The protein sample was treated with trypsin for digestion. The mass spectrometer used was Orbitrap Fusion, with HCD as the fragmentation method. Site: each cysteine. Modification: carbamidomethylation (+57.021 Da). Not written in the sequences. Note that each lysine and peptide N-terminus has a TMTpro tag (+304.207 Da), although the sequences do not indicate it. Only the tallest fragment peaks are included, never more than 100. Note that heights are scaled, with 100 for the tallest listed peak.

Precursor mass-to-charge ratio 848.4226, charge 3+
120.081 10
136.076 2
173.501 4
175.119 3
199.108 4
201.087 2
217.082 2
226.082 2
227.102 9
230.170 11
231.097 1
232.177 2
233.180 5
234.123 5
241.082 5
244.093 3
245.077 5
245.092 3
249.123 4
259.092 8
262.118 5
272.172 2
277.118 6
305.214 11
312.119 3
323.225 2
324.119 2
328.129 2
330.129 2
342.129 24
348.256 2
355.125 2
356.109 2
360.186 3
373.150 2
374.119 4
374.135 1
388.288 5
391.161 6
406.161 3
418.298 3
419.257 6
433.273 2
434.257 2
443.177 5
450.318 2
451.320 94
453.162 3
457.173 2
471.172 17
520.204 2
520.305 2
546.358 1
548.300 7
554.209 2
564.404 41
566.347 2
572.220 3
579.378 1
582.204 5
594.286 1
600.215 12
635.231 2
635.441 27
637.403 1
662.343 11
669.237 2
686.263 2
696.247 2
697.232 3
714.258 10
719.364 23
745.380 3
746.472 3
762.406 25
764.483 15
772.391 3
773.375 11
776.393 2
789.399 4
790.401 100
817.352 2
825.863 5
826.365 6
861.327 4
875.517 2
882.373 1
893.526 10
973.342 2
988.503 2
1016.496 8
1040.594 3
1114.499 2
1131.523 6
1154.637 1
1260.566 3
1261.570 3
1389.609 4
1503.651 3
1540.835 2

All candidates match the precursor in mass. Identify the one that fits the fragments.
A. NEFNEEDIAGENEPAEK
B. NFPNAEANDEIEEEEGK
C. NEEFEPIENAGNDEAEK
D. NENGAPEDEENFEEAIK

NENGAPEDEENFEEAIK, option D.

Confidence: 0.90
Peak annotations:
451.320  y1
564.404  y2
635.441  y3
764.483  y4
893.526  y5
1040.594  y6
1154.637  y7
419.257  b1
548.300  b2
662.343  b3
719.364  b4
790.401  b5
1016.496  b7
1131.523  b8
1260.566  b9
1389.609  b10
1503.651  b11
746.472  y4-H2O
875.517  y5-H2O
772.391  b5-H2O
773.375  b5-NH3
1114.499  b8-NH3
520.305  a2
762.406  a5
988.503  a7
199.108  int(PE-CO)
201.087  int(EA)
217.082  int(ED-CO)
226.082  int(EN-H2O)
227.102  int(PE)
231.097  int(EE-CO)
234.123  int(NF-CO)
241.082  int(EE-H2O)
244.093  int(EN)
245.077  int(ED)
249.123  int(FE-CO)
259.092  int(EE)
262.118  int(NF)
277.118  int(FE)
312.119  int(EEA-H2O)
324.119  int(PED-H2O)
330.129  int(EEA)
342.129  int(PED)
356.109  int(EDE-H2O)
373.150  int(ENF-H2O)
374.119  int(EDE)
391.161  int(ENF)
406.161  int(FEE)
471.172  int(PEDE)
520.204  int(EENF)
600.215  int(PEDEE)
714.258  int(PEDEEN)
120.081  Imm-F
305.214  cleaved tag
1261.570  b9 isotope